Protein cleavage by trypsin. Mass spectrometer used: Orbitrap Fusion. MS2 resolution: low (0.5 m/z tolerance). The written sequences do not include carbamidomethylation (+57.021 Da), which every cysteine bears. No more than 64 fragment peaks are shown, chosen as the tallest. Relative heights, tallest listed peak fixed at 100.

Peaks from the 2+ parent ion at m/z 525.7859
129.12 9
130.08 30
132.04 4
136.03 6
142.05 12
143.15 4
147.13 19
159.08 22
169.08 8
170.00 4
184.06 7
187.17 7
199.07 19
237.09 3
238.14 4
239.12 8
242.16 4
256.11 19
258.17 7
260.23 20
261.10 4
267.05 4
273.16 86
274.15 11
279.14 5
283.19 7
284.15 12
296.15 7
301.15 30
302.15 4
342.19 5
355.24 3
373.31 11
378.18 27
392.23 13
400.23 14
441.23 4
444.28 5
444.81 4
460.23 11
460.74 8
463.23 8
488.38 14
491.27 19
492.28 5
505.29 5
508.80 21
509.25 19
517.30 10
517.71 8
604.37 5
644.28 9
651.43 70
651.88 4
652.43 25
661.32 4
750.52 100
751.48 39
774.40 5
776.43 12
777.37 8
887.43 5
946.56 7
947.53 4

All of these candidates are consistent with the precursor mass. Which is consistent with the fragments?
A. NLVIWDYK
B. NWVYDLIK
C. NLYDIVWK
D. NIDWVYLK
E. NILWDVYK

Answer: B
Number of matched b and y ions: 1 for A, 8 for B, 2 for C, 2 for D and 2 for E.

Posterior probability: 0.99
Assigned peaks:
y1 147.13
y2 260.23
y3 373.31
y4 488.38
y5 651.43
y6 750.52
b2 301.15
b3 400.23
y1-H2O 129.12
y1-NH3 130.08
y2-H2O 242.16
y3-H2O 355.24
b2-H2O 283.19
b2-NH3 284.15
b5-NH3 661.32
b6-NH3 774.40
b7-NH3 887.43
a2 273.16
imm. Y 136.03
imm. W 159.08
y6 M+1 751.48